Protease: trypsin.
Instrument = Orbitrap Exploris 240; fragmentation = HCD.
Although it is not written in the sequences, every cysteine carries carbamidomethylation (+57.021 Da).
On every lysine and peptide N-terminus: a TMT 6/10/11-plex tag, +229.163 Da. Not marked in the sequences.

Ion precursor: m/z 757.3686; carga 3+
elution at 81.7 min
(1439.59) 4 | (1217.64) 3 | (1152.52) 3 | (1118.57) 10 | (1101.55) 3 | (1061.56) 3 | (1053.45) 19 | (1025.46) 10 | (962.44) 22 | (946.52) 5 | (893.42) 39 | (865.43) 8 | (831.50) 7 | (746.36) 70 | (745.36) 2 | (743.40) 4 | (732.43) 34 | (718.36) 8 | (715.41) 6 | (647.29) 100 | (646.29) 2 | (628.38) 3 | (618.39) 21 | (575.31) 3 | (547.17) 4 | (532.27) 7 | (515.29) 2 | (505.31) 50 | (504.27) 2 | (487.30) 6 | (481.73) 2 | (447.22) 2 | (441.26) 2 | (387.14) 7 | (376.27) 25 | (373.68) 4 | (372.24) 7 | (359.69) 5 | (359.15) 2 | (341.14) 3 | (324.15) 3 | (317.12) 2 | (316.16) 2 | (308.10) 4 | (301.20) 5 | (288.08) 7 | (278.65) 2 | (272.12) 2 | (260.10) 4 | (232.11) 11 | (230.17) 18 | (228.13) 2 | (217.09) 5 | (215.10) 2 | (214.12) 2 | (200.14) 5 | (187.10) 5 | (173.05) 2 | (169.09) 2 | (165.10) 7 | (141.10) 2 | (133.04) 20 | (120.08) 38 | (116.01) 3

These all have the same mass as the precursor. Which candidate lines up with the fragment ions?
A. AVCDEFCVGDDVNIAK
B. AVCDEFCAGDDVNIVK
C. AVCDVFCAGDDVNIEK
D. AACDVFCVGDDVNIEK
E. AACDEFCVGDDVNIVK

D
Matching the b and y ions to the spectrum gives 2 for A, 2 for B, 11 for C, 18 for D and 5 for E.

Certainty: 0.99
Fragment annotation: b4 = 647.29 | b5 = 746.36 | y2 = 505.31 | b6 = 893.42 | immonium F = 120.08 | y4 = 732.43 | y1 = 376.27 | y3 = 618.39 | immonium C(cam) = 133.04 | b7 = 1053.45 | intact tag = 230.17 | internal-CV-CO = 232.11 | y8 = 1118.57 | a7 = 1025.46 | a6 = 865.43 | a5 = 718.36 | y5 = 831.50 | internal-GDD = 288.08 | internal-VGDD = 387.14 | b2 = 372.24 | b3 = 532.27 | y4-NH3 = 715.41 | y2-H2O = 487.30 | b1 = 301.20 | y6 = 946.52 | internal-DV-CO = 187.10 | internal-NI-CO = 200.14 | internal-CV = 260.10 | internal-FC = 308.10 | b11 = 1439.59 | y8-NH3 = 1101.55 | b8 = 1152.52 | y7 = 1061.56 | y9 = 1217.64 | internal-GD = 173.05 | internal-NI = 228.13 | internal-VGD = 272.12 | internal-VN = 214.12 | a3 = 504.27 | internal-DV = 215.10 | internal-CVG = 317.12